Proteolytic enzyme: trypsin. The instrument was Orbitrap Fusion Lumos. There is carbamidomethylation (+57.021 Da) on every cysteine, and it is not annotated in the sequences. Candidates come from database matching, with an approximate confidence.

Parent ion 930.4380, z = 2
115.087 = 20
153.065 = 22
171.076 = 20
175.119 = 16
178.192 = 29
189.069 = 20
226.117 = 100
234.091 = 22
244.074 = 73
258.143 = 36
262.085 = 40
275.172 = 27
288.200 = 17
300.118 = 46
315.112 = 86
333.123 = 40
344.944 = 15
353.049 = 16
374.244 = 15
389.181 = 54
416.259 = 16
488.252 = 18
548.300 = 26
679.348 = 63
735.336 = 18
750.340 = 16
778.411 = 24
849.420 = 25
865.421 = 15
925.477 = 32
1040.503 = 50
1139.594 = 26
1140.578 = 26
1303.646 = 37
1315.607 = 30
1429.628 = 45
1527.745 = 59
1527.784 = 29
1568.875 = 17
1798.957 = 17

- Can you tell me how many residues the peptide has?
  Length: 16 residues.

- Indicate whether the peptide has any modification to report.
  No modification to report.

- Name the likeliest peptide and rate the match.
  CTAPQYVDFVMSSVQK
Conf.: 99%

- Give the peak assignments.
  {"226.12": "internal PQ", "234.09": "a2", "244.07": "b2-H2O", "258.14": "y2-NH3", "262.09": "b2", "275.17": "y2", "315.11": "b3-H2O", "333.12": "b3", "374.24": "y3", "389.18": "internal PQY", "488.25": "internal PQYV", "548.30": "y5", "679.35": "y6", "750.34": "internal PQYVDF", "778.41": "y7", "925.48": "y8", "1040.50": "y9", "1139.59": "y10", "1527.75": "y13"}

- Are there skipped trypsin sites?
  It has none.

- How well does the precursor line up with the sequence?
  The calculated m/z comes out at 930.4370, for an error of +1.1 ppm.

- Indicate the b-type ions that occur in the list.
  b2 and b3.

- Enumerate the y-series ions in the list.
  y2, y3, y5, y6, y7, y8, y9, y10 and y13.